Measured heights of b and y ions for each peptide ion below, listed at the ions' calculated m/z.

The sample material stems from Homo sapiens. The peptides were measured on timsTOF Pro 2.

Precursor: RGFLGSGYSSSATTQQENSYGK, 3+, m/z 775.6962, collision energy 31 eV
[367.198, 422] [y3]
[413.190, 131] [y7²⁺]
[454.230, 505] [y4]
[463.230, 999] [b9²⁺]
[477.220, 505] [y8²⁺]
[527.744, 410] [y9²⁺]
[568.273, 482] [y5]
[578.267, 654] [y10²⁺]
[585.781, 559] [b12²⁺]
[613.786, 518] [y11²⁺]
[618.336, 387] [b6]
[636.304, 975] [b13²⁺]
[657.302, 600] [y12²⁺]
[675.357, 291] [b7]
[686.828, 535] [b14²⁺]
[697.315, 363] [y6]
[700.818, 422] [y13²⁺]
[750.857, 404] [b15²⁺]
[814.887, 202] [b16²⁺]
[825.374, 577] [y7]
[838.421, 268] [b8]
[879.408, 416] [b17²⁺]
[925.453, 422] [b9]
[936.430, 541] [b18²⁺]
[953.432, 375] [y8]
[979.946, 392] [b19²⁺]
[1012.485, 226] [b10]
[1054.480, 309] [y9]
[1056.479, 149] [y20²⁺]
[1061.477, 268] [b20²⁺]
[1089.988, 345] [b21²⁺]
[1099.517, 268] [b11]
[1155.528, 357] [y10]
[1170.554, 149] [b12]
[1226.565, 65] [y11]
[1271.601, 285] [b13]
[1313.597, 155] [y12]
[1372.649, 65] [b14]
[1487.661, 184] [y14]

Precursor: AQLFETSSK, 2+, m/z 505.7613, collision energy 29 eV
[200.103, 168] [b2]
[234.145, 141] [y2]
[313.187, 227] [b3]
[321.177, 168] [y3]
[422.225, 139] [y4]
[551.267, 409] [y5]
[690.346, 50] [b6]
[698.336, 783] [y6]
[777.378, 125] [b7]
[811.420, 999] [y7]
[939.478, 120] [y8]

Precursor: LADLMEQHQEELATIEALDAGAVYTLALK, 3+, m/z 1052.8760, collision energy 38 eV
[260.197, 999] [y2]
[444.318, 755] [y4]
[545.366, 279] [y5]
[561.314, 883] [y11²⁺]
[708.429, 685] [y6]
[801.381, 488] [b7]
[805.380, 569] [b14²⁺]
[807.497, 488] [y7]
[878.535, 337] [y8]
[926.443, 732] [b16²⁺]
[935.556, 859] [y9]
[961.962, 871] [b17²⁺]
[1006.593, 116] [y10]
[1018.504, 349] [b18²⁺]
[1076.017, 767] [b19²⁺]
[1111.536, 651] [b20²⁺]
[1121.620, 558] [y11]
[1140.047, 267] [b21²⁺]
[1175.565, 360] [b22²⁺]
[1234.704, 511] [y12]
[1305.741, 290] [y13]
[1306.631, 987] [b24²⁺]
[1324.584, 174] [b11]
[1413.697, 825] [b26²⁺]
[1505.758, 581] [b28²⁺]
[1508.705, 232] [b13]

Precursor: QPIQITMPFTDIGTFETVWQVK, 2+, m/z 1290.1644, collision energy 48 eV
[560.319, 557] [y4]
[681.393, 720] [b6]
[760.435, 590] [y6]
[812.433, 999] [b7]
[889.478, 164] [y7]
[1036.546, 655] [y8]
[1194.615, 360] [y10]

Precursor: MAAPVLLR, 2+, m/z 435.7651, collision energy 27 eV
[274.122, 397] [b3]
[288.203, 295] [y2]
[371.175, 359] [b4]
[401.287, 282] [y3]
[500.355, 685] [y4]
[597.408, 999] [y5]
[668.445, 468] [y6]
[739.482, 698] [y7]

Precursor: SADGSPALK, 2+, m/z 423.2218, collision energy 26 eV
[260.197, 77] [y2]
[274.103, 94] [b3]
[331.234, 59] [y3]
[428.287, 124] [y4]
[515.210, 100] [b6]
[515.319, 41] [y5]
[572.340, 275] [y6]
[586.247, 69] [b7]
[687.367, 999] [y7]
[758.404, 296] [y8]

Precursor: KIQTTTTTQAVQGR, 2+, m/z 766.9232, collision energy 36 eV
[370.245, 462] [b3]
[459.267, 623] [y4]
[471.293, 107] [b4]
[530.305, 892] [y5]
[572.340, 569] [b5]
[658.363, 150] [y6]
[673.388, 279] [b6]
[759.411, 838] [y7]
[860.458, 365] [y8]
[875.483, 107] [b8]
[961.506, 569] [y9]
[1062.554, 999] [y10]
[1163.601, 666] [y11]
[1291.660, 236] [y12]
[1301.706, 107] [b12]

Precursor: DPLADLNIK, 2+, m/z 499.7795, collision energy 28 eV
[213.087, 366] [b2]
[260.197, 300] [y2]
[326.171, 438] [b3]
[374.240, 385] [y3]
[397.208, 438] [b4]
[487.324, 294] [y4]
[512.235, 444] [b5]
[602.351, 666] [y5]
[625.319, 72] [b6]
[673.388, 999] [y6]
[739.362, 72] [b7]
[786.472, 810] [y7]
[852.446, 300] [b8]
[883.525, 170] [y8]

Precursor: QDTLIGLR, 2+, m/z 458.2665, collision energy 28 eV
[345.224, 680] [y3]
[458.225, 680] [b4]
[458.309, 999] [y4]
[571.393, 406] [y5]
[672.440, 483] [y6]
[787.467, 692] [y7]

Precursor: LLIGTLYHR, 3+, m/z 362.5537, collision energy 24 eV
[312.178, 187] [y2]
[373.701, 219] [y6²⁺]
[475.241, 292] [y3]
[588.325, 374] [y4]
[689.373, 276] [y5]
[746.394, 999] [y6]
[859.478, 111] [y7]

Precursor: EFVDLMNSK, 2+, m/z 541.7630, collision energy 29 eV
[277.118, 134] [b2]
[348.188, 158] [y3]
[479.228, 360] [y4]
[491.214, 54] [b4]
[592.312, 163] [y5]
[604.298, 48] [b5]
[707.339, 999] [y6]
[806.408, 407] [y7]
[849.381, 33] [b7]
[953.476, 15] [y8]

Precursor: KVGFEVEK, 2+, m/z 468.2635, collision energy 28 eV
[276.155, 96] [y2]
[375.224, 230] [y3]
[432.261, 283] [b4]
[504.266, 138] [y4]
[561.303, 236] [b5]
[651.335, 123] [y5]
[660.372, 107] [b6]
[708.356, 999] [y6]
[789.414, 341] [b7]
[807.425, 490] [y7]

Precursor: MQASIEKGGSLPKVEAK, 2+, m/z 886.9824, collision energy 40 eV
[331.143, 527] [b3]
[347.193, 513] [y3]
[446.261, 153] [y4]
[531.260, 555] [b5]
[671.409, 624] [y6]
[784.493, 139] [y7]
[788.397, 305] [b7]
[845.419, 347] [b8]
[902.440, 347] [b9]
[928.546, 597] [y9]
[985.568, 375] [y10]
[989.472, 999] [b10]
[1102.556, 166] [b11]
[1113.663, 333] [y11]
[1242.705, 361] [y12]
[1426.772, 652] [b14]

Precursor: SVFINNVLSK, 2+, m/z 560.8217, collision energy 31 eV
[234.145, 290] [y2]
[334.176, 183] [b3]
[347.229, 360] [y3]
[446.297, 360] [y4]
[560.340, 252] [y5]
[561.303, 575] [b5]
[674.383, 999] [y6]
[774.414, 166] [b7]
[787.467, 370] [y7]
[934.536, 967] [y8]